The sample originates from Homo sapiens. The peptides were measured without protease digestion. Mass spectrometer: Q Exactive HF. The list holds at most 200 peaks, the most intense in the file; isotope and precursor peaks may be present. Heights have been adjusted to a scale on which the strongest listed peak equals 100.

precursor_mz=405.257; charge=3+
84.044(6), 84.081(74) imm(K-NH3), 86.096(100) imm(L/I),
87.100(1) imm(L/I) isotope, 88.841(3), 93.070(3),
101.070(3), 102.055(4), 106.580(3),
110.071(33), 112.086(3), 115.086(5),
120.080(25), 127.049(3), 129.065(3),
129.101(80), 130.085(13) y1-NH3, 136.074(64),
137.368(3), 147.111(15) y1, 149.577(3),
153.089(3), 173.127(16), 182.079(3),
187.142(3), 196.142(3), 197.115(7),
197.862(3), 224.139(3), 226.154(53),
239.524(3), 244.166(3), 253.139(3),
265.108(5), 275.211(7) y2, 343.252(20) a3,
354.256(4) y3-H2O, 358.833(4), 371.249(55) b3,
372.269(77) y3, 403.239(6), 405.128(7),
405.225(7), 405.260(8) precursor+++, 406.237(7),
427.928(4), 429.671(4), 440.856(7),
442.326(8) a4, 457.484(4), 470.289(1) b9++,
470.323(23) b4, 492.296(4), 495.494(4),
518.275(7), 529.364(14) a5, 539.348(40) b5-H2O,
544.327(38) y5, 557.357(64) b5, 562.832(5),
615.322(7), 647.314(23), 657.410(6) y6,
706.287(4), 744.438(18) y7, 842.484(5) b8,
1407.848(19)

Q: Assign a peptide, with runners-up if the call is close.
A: RTIVSIGDPKK [confident, 99%]

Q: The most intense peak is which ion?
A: m/z 86.096 is labelled imm(L/I), which refers to the immonium ion of leucine or isoleucine.

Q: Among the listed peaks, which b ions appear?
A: b3, b4, b5, b8 and b9.

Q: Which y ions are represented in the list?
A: y1, y2, y3, y5, y6 and y7.

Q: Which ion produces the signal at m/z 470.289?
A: The identity of the m/z 470.289 peak is b9++: the first 9 residues (RTIVSIGDP), charge 2+.